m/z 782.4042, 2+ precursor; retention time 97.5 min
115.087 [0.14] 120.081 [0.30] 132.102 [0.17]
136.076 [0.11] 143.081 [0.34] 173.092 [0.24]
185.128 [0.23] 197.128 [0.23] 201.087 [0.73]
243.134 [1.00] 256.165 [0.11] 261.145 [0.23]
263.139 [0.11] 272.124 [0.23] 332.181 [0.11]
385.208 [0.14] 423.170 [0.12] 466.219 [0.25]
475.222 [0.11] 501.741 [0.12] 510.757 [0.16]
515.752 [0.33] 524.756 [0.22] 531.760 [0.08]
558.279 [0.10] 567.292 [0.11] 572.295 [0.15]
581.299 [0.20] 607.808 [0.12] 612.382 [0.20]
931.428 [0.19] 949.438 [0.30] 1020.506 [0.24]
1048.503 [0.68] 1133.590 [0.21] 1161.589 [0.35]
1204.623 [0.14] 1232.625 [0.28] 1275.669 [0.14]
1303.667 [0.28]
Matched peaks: 132.102: y1 +L, 261.145: y2 +E, 332.181: y3 +A, 949.438: b9, 475.222: b9++, 1048.503: b10 +V, 524.756: b10++, 1161.589: b11 +L, 581.299: b11++, 1232.625: b12 +A, 1303.667: b13 +A, 243.134: y2-H2O, 385.208: y4-H2O, 931.428: b9-H2O, 466.219: b9-H2O++, 515.752: b10-H2O++, 572.295: b11-H2O++, 607.808: b12-H2O++, 1020.506: a10, 1133.590: a11, 1275.669: a13, 115.087: internal AA-CO, 143.081: internal AA, 173.092: internal AE-CO, 185.128: internal LA, 201.087: internal AE, 256.165: internal LAA, 272.124: internal AAE, 120.081: Imm-F
Peptide call: VFDRDGTGTVLAAEL (prob. 90%)
Molecular formula: C68H110N18O24; Error: -0.1 ppm; Explained intensity: 84%; Protein match: EF-hand domain-containing protein (NEMVEDRAFT_v1g177611, A7RGK2); Residues: 93-107; Protein's organism: Nematostella vectensis; Neutral mass: 1562.794 Da; Residues the ladder does not order: V1-T9

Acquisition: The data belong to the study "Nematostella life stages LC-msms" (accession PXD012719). Sample origin: Nematostella vectensis. The peptides result from digestion with trypsin. Measured on Q Exactive (HCD).